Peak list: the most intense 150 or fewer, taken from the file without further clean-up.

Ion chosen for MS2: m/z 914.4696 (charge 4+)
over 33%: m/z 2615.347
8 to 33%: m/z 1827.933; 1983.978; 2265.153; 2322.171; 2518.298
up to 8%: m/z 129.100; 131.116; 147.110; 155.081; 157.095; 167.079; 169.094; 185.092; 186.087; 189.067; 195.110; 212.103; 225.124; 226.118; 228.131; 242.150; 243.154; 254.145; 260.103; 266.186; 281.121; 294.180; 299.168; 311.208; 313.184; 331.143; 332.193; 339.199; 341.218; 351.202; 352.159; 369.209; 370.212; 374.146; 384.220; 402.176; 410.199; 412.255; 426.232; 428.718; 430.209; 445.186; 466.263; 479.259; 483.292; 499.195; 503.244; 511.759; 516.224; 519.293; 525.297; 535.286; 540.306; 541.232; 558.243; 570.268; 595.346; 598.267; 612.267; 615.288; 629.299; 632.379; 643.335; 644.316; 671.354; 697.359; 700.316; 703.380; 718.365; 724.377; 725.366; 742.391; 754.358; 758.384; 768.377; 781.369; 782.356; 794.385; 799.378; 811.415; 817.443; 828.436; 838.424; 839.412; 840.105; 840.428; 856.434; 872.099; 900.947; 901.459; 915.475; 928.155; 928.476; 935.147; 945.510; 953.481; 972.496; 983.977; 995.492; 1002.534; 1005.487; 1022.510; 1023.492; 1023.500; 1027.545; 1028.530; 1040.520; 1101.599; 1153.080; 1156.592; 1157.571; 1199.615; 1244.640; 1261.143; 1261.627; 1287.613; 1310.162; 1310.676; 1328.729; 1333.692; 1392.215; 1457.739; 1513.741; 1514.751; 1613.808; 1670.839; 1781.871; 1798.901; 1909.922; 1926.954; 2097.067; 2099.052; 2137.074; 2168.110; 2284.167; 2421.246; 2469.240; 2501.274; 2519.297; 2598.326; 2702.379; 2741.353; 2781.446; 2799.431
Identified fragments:
- y1, 147.110
- y3, 332.193
- y4, 479.259
- y8, 1027.545
- y9, 1156.592
- y10, 1287.613
- y10(2+), 644.316
- y12, 1514.751
- y13, 1613.808
- y14, 1670.839
- y15, 1798.901
- y16, 1926.954
- y17, 1983.978
- y18, 2097.067
- y19, 2168.110
- y20, 2265.153
- y21, 2322.171
- y22, 2421.246
- y23, 2518.298
- y23(3+), 840.105
- y24, 2615.347
- y25, 2702.379
- y25(3+), 901.459
- y26, 2799.431
- b2, 242.150
- b3, 341.218
- b4, 412.255
- b5, 483.292
- b7, 671.354
- b8, 742.391
- b9, 856.434
- b10, 953.481
- b11, 1040.520
- b14, 1333.692
- y15-NH3, 1781.871
- y16-NH3, 1909.922
- y17-NH3(2+), 983.977
- y21-NH3(2+), 1153.080
- y23-NH3, 2501.274
- y24-NH3, 2598.326
- b2-NH3, 225.124
- b5-NH3, 466.263
- b8-H2O, 724.377
- b8-NH3, 725.366
- b9-H2O, 838.424
- b9-NH3, 839.412
- b11-H2O, 1022.510
- b11-NH3, 1023.500
- a9, 828.436
- precursor(2+), 1827.933
- internal GP, 155.081
- internal PS, 185.092
- internal AN, 186.087
- internal NP, 212.103
- internal GPA, 226.118
- internal PPV, 294.180
- internal AAGM, 331.143
- internal PPVG, 351.202
- internal GMAN, 374.146
- internal PPVGPA, 519.293
- internal PSPPVG, 535.286
- b2 M+1, 243.154
- y23 M+1, 2519.297
Potential peptides:
1. LQVAAGMANPSPPVGPALGQQGVNIMEFC(cam)K(me3)AFNAK 65%
2. LQVAAGMANPSPPVGPALGQQGVNIMEFC(cam)KAFNAK(me3) 5%
The doubt is over which residue is modified.
Precursor neutral mass: 3653.849 Da

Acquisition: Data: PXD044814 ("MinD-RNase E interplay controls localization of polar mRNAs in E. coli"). The material is from Escherichia coli. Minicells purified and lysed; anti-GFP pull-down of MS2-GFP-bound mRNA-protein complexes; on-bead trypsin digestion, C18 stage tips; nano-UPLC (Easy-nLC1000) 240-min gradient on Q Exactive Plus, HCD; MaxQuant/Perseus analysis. Conditions of this sample: strain: chi1488 (minicell-producing); material: minicells (cell poles); extract: anti-GFP pull-down of MS2-GFP-bound RNA, on-bead tryptic digest. The enzyme used for digestion was trypsin. The data come from Q Exactive Plus. The software merged each recognised isotope cluster into one peak at charge 1.